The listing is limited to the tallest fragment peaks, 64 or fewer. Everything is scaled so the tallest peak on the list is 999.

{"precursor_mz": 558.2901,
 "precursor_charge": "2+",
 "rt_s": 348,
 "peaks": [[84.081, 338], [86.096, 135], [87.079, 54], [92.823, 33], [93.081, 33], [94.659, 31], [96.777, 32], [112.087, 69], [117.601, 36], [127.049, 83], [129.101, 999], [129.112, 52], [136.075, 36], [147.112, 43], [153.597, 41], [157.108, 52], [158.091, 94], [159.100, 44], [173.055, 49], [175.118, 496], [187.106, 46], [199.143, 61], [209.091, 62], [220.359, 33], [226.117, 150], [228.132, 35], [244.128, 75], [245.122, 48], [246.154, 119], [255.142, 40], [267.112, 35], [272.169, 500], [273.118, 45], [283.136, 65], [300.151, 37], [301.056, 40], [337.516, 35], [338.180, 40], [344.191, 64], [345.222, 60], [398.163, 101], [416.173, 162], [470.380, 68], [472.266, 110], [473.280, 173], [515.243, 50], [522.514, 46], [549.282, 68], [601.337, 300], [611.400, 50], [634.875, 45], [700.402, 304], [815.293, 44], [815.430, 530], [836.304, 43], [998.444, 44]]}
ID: GDKDVQQVAR
Reliability: almost certain
Formula: C45H78N16O17
Theoretical neutral mass: 1114.5731 Da
Bond coverage: 8 of 9
From protein: Tryptophan synthase beta chain (trpB, A0A0K2GDL4)
Residues: 364-373
Measured neutral mass: 1114.566 Da
Residues the ladder does not order: G1-D2
Matched peaks: 84.081 (imm(K-NH3)) | 112.087 (imm(R-NH3)) | 129.112 (imm(R)) | 157.108 (y1-H2O) | 158.091 (y1-NH3) | 173.055 (b2) | 175.118 (y1) | 228.132 (internal-VQ) | 244.128 (internal-DK) | 246.154 (y2) | 283.136 (b3-H2O) | 345.222 (y3) | 398.163 (b4-H2O) | 416.173 (b4) | 472.266 (y8²⁺) | 473.280 (y4) | 515.243 (b5) | 549.282 (prec-H2O²⁺) | 601.337 (y5) | 700.402 (y6) | 815.430 (y7)

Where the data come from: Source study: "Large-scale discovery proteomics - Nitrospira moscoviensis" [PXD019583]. The sample was sourced from Nitrospira moscoviensis. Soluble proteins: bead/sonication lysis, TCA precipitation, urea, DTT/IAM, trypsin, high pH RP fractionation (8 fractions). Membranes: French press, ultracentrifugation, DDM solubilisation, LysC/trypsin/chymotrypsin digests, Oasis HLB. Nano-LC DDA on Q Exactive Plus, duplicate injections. Recorded for this sample: run type: fraction series; strain: M-1; genome: NZ_CP011801.1; material: cells; medium: NOB mineral salts medium with nitrite; setting: membrane bioreactor, steady state; extract: soluble protein fraction, high pH reversed-phase fractionated; fraction: high pH fraction 1. Enzyme used for proteolysis: trypsin.